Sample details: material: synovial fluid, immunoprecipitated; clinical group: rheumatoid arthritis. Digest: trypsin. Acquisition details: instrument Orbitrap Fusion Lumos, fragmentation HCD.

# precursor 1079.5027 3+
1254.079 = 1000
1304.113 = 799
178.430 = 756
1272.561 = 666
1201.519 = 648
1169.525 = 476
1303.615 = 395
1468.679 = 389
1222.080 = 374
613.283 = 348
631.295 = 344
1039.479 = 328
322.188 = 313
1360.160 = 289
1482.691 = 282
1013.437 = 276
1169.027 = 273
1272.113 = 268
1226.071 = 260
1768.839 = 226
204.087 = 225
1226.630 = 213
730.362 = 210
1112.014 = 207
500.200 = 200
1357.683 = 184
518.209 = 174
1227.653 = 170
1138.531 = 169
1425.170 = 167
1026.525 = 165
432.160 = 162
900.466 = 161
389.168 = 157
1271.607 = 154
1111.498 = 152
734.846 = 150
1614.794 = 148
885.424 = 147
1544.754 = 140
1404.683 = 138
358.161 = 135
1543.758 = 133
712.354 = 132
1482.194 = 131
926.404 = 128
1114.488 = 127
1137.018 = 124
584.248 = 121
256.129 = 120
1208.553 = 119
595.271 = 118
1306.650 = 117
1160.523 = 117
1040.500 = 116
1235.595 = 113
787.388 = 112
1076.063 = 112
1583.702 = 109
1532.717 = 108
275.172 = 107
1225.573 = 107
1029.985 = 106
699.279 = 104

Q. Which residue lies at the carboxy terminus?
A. Arginine, written R.

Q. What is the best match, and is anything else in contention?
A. SSVDELVGIDYSLM(ox)KDPVASTSNLDM(ox)DFR - almost certain, 99%

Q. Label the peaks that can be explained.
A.
m/z 1254.08: y22++
m/z 1304.11: y23++ isotope
m/z 1272.56: y11+
m/z 1201.52: y10+
m/z 1169.53: y20++ isotope
m/z 1303.62: y23++
m/z 1468.68: y13+
m/z 1222.08: y22-CH4SO++
m/z 613.28: b6-H2O+
m/z 631.30: b6+
m/z 322.19: y2+
m/z 1360.16: y24++
m/z 1482.69: y26++ isotope
m/z 1013.44: y8+
m/z 1169.03: y20++
m/z 1272.11: y23-CH4SO++ isotope
m/z 1226.07: y21++ isotope
m/z 1768.84: b16+
m/z 730.36: b7+
m/z 500.20: b5-H2O+
m/z 518.21: b5+
m/z 900.47: b9+
m/z 389.17: b4+
m/z 1271.61: y23-CH4SO++
m/z 1111.50: y19++
m/z 734.85: y13++
m/z 1404.68: y13-CH4SO+
m/z 358.16: DEL internal
m/z 712.35: b7-H2O+
m/z 1482.19: y26++
m/z 926.40: y7+
m/z 1114.49: y9+
m/z 584.25: y4+
m/z 256.13: b3-H2O+
m/z 1208.55: y11-CH4SO+
m/z 1160.52: y20-NH3++
m/z 787.39: b8+
m/z 1583.70: y14+
m/z 1225.57: y21++
m/z 1029.99: y18++
m/z 699.28: y5+
Probably co-isolated: IMNGEADAMSLDGGFVYIAGK (2+, m/z 1080.01): y3+ 275.17, y10+ 1026.53, y13+ 1357.68, y15+ 1543.76, y16+ 1614.79